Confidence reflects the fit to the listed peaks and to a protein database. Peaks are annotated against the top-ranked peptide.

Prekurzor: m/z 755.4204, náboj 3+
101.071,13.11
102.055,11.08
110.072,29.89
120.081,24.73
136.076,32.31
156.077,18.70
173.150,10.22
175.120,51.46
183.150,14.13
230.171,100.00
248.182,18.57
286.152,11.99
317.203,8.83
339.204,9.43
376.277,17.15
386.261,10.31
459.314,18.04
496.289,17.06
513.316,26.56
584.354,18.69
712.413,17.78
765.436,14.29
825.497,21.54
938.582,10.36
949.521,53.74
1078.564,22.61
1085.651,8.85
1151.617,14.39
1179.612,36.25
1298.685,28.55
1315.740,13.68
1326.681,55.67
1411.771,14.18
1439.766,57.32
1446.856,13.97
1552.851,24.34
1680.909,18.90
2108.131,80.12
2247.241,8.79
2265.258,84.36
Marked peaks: 175.120 y(1) +R, 513.316 y(4) +PLQ, 584.354 y(5) +A, 712.413 y(6) +Q, 825.497 y(7) +L, 938.582 y(8) +L, 1085.651 y(9) +F, 1315.740 y(11) +ET, 317.203 b(1) +(+229.16)-S, 949.521 b(4) +C(+57.02)K(+229.16)D, 1078.564 b(5) +E, 1179.612 b(6) +T, 1326.681 b(7) +F, 1439.766 b(8) +L, 1552.851 b(9) +L, 1680.909 b(10) +Q, 286.152 y(2)-NH3, 496.289 y(4)-NH3, 1151.617 a(6), 1298.685 a(7), 1411.771 a(8), 339.204 PLQ internal, 101.071 Imm-Q, 102.055 Imm-E, 120.081 Imm-F, 230.171 tag ion
First choice: (+229.16)-SC(+57.02)K(+229.16)DETFLLQAPLQR (0.99)
PTMs: a TMT 6/10/11-plex tag on the N-terminus, carbamidomethylation on C2 and a TMT 6/10/11-plex tag on K3; Intensity explained: 65%; Bond coverage: 10 of 14; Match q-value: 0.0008; Organism: Homo sapiens

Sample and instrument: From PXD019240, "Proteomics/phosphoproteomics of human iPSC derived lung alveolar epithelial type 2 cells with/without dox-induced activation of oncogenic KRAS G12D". Sample origin: Homo sapiens. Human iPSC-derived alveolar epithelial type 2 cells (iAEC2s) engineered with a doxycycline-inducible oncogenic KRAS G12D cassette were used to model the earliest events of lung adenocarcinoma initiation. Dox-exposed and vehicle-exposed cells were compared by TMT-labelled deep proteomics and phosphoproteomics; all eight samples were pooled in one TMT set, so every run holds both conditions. The proteins had been digested by trypsin. Data acquired on Q Exactive HF-X. Fragment m/z values are singly charged equivalents where a charge could be assigned, and as recorded otherwise.